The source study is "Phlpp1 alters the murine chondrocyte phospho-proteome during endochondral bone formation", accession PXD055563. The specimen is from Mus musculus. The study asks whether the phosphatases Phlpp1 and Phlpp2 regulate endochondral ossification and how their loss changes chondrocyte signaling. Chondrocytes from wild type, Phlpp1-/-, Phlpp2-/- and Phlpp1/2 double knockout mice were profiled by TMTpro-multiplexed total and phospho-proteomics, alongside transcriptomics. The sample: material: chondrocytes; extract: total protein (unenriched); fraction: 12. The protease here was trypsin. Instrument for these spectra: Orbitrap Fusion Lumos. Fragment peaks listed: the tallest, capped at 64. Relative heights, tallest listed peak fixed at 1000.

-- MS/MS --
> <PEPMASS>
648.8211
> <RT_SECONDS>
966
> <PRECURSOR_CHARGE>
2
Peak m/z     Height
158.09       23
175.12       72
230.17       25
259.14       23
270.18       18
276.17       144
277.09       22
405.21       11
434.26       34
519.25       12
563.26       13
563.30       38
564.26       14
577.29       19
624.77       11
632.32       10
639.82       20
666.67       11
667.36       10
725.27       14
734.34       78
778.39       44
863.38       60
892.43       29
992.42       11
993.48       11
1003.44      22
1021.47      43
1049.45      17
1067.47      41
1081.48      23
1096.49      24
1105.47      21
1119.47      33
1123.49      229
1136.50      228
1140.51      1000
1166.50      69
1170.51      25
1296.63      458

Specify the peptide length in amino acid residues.
Length: 8 residues.

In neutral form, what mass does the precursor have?
1295.628 Da, which is the difference m/z − 1.00728 multiplied by 2.

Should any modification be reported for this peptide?
Yes. Mods: a TMTpro tag on the N-terminus.

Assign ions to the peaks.
158.09 -> y1-NH3, 175.12 -> y1, 259.14 -> y2-NH3, 276.17 -> y2, 405.21 -> y3, 434.26 -> b1, 519.25 -> y4, 563.30 -> b2, 632.32 -> b3-H2O, 639.82 -> precursor-H2O(2+), 734.34 -> y6, 778.39 -> b4, 863.38 -> y7, 892.43 -> b5, 993.48 -> a6, 1021.47 -> b6, 1296.63 -> precursor

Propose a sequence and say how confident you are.
[+304.2071]-EESQNETR
Match confidence: 99%

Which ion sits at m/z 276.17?
Ion y2 is the peak at m/z 276.17: the last 2 residues (TR), charge 1+.

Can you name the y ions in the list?
y1, y2, y3, y4, y6 and y7.

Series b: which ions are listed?
b1, b2, b4, b5 and b6.